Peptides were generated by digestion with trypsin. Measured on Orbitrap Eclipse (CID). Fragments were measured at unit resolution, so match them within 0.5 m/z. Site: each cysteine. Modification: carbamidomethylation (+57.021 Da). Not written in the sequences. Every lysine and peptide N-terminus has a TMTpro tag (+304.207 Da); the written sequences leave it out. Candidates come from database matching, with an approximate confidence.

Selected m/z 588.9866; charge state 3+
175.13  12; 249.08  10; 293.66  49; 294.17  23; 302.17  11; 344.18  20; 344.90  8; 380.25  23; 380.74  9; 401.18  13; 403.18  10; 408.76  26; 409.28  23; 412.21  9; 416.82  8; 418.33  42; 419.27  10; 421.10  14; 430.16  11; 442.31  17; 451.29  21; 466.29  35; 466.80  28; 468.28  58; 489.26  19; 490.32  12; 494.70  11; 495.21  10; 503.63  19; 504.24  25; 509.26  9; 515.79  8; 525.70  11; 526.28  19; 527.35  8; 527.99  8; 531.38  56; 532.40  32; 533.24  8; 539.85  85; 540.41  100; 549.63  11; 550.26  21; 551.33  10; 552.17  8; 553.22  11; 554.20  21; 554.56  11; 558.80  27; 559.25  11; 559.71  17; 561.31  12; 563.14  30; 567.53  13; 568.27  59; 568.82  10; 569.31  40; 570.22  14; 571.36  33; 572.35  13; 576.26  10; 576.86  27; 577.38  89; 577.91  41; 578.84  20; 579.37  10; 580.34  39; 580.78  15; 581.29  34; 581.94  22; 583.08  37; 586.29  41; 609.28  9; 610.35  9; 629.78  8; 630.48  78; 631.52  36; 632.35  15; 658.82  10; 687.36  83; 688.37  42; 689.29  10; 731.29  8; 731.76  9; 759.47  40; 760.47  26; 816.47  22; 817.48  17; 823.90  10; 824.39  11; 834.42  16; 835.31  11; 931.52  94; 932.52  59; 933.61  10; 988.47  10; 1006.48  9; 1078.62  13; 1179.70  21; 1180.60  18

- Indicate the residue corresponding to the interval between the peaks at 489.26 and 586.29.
  Observed difference: 97.03. Matching residue: proline (P). Residue mass: 97.05.

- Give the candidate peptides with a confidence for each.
  LIVEGDFTPAGGER (very strong, 99%)

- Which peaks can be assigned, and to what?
  175.13 (y1), 489.26 (y5), 586.29 (y6), 293.66 (y6(2+)), 687.36 (y7), 834.42 (y8), 1006.48 (y10), 568.27 (y11(2+)), 531.38 (b2), 630.48 (b3), 759.47 (b4), 816.47 (b5), 931.52 (b6), 1078.62 (b7), 539.85 (b7(2+)), 1179.70 (b8), 401.18 (y4-17), 344.18 (y7(2+) or y3-17), 418.33 (b1 or y4), 583.08 (precursor-18(3+)), 631.52 (b3+i), 688.37 (y7+i), 835.31 (y8+i), 932.52 (b6+i), 1180.60 (b8+i)

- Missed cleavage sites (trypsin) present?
  None present.

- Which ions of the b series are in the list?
  b2, b3, b4, b5, b6, b7 and b8.

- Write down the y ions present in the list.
  y1, y5, y6, y7, y8, y10 and y11.